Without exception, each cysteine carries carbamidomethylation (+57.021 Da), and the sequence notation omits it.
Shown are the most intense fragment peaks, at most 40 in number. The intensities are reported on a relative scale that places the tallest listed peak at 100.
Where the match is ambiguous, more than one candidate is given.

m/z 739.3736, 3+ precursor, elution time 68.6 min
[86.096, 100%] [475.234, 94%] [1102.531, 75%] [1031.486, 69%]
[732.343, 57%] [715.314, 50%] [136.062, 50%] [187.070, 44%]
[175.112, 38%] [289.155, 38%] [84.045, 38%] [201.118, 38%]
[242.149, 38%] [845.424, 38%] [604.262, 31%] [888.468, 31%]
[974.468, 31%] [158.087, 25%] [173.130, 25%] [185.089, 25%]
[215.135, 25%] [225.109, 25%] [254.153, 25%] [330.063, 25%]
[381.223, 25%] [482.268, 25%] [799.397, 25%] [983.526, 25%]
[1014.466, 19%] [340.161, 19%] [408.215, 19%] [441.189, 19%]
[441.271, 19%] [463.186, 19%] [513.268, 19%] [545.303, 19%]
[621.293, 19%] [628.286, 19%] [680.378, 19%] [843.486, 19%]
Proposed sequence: TTLGASLEDLLAGELQEGENR
Estimated probability: 0.90
PTMs: none
Molecular formula: C92H154N26O37
Error: +1.0 ppm
Bonds covered: 7 of 20
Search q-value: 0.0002
Precursor neutral mass: 2215.099 Da
Stretches of unproven order: T1-L11, G18-R21
Fragment matches:
immonium E-H2O 84.045
immonium L/I 86.096
a2 175.112
b2-H2O 185.089
internal-LQ 242.149
y4 475.234
b6-H2O 513.268
y5 604.262
y6-NH3 715.314
y6 732.343
y7 845.424
y8 974.468
b10-H2O 983.526
y9-NH3 1014.466
y9 1031.486
y10 1102.531

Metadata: Phosphoproteomic-style LC-MS/MS runs of what is probably Klebsiella pneumoniae, with peptides enriched by hydroxy acid-modified metal oxide chromatography (HAMMOC). Runs include enriched samples, a precipitate fraction and a magA-labelled sample set, each in duplicate. Peptides were generated by digestion with trypsin.